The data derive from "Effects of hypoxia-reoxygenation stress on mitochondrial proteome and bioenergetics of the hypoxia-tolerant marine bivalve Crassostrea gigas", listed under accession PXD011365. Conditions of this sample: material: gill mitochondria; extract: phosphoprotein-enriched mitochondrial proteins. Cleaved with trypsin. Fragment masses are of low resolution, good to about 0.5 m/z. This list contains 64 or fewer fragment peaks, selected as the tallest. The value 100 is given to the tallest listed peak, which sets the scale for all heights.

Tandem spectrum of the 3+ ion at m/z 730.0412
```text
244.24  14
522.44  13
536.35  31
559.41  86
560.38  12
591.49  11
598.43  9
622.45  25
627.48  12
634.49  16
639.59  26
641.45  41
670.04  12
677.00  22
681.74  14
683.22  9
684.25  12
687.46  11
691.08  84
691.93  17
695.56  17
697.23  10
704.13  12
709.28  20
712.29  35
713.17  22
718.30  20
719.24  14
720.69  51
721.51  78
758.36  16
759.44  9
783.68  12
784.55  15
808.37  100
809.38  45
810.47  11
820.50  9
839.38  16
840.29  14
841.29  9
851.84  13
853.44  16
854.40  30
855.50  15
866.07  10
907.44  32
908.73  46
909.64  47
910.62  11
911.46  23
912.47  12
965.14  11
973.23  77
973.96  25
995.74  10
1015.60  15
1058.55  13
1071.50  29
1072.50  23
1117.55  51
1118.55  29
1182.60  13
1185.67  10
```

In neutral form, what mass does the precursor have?
(m/z − 1.00728) × 3 = 2187.102 Da.

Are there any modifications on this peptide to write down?
Yes, it has carbamidomethylation on C7 and carbamidomethylation on C9.

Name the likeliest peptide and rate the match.
AEIKPVC[Carbamidomethyl]LC[Carbamidomethyl]PIVGEYSQPK
ID confidence: confident

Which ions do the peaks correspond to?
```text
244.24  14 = y2
522.44  13 = ?
536.35  31 = b9 2+
559.41  86 = y10 2+
560.38  12 = ?
591.49  11 = ?
598.43  9 = ?
622.45  25 = ?
627.48  12 = ?
634.49  16 = ?
639.59  26 = y11 2+
641.45  41 = b11 2+
670.04  12 = ?
677.00  22 = ?
681.74  14 = ?
683.22  9 = ?
684.25  12 = ?
687.46  11 = ?
691.08  84 = b12 2+
691.93  17 = ?
695.56  17 = ?
697.23  10 = ?
704.13  12 = ?
709.28  20 = ?
712.29  35 = ?
713.17  22 = ?
718.30  20 = ?
719.24  14 = ?
720.69  51 = ?
721.51  78 = ?
758.36  16 = ?
759.44  9 = ?
783.68  12 = ?
784.55  15 = ?
808.37  100 = y7
809.38  45 = y7 M+1
810.47  11 = ?
820.50  9 = ?
839.38  16 = ?
840.29  14 = ?
841.29  9 = ?
851.84  13 = ?
853.44  16 = ?
854.40  30 = ?
855.50  15 = ?
866.07  10 = ?
907.44  32 = y8
908.73  46 = b16 2+
909.64  47 = ?
910.62  11 = ?
911.46  23 = b8
912.47  12 = b8 M+1
965.14  11 = ?
973.23  77 = b17 2+
973.96  25 = ?
995.74  10 = ?
1015.60  15 = ?
1058.55  13 = ?
1071.50  29 = b9
1072.50  23 = b9 M+1
1117.55  51 = y10
1118.55  29 = y10 M+1
1182.60  13 = ?
1185.67  10 = ?
```

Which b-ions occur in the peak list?
b8, b9, b11, b12, b16 and b17.